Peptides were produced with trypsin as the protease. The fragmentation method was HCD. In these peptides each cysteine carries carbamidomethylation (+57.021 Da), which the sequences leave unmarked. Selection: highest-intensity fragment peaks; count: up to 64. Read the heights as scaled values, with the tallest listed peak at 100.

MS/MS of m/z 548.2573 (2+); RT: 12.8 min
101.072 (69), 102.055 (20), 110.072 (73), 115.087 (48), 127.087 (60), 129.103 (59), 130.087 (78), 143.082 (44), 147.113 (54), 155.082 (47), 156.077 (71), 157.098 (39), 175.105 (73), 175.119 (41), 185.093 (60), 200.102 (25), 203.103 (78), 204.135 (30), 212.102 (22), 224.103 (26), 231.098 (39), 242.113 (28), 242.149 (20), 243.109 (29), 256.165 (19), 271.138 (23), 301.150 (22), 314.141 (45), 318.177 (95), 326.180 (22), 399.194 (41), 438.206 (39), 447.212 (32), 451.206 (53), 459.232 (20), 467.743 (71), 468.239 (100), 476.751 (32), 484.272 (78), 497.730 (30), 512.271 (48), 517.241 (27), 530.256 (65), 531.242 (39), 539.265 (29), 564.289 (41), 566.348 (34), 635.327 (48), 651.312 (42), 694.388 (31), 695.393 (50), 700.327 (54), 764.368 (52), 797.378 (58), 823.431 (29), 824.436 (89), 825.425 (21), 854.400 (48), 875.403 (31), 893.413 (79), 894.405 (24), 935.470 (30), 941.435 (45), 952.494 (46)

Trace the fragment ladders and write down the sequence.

Precursor record: m/z 548.2573 | charge 2+ | neutral mass 1094.500 Da.

For the y series, read from the C-terminus and start from water plus a proton (19.018):
y1 156.077: +137.059 = H
y2 243.109: +87.032 = S
y4 451.206: +208.097 = a gap (could be A + H, in either order)
y5 564.289: +113.083 = L/I
y6 635.327: +71.038 = A
y7 764.368: +129.041 = E
y8 893.413: +129.045 = E
Remainder from the last y ion to MH+: 202.09 = a gap (could be A + M, or T + T, in either order)

Result: <gap 202.09>EEAL<gap 208.097>SH, incomplete where a mass is shown. I and L are not distinguished.

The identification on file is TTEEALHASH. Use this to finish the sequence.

- TT: calculated 202.095, observed 202.09
- HA: calculated 208.096, observed 208.097
Its calculated mass is 1094.499 Da, and the precursor gives 1094.500.

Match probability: 0.99
Annotation: 102.055 [immonium E]; 110.072 [immonium H]; 156.077 [y1]; 185.093 [b2-H2O]; 203.103 [b2]; 243.109 [y2]; 438.206 [y8-H2O++]; 447.212 [y8++]; 451.206 [y4]; 497.730 [y9++]; 564.289 [y5]; 635.327 [y6]; 764.368 [y7]; 875.403 [y8-H2O]; 893.413 [y8]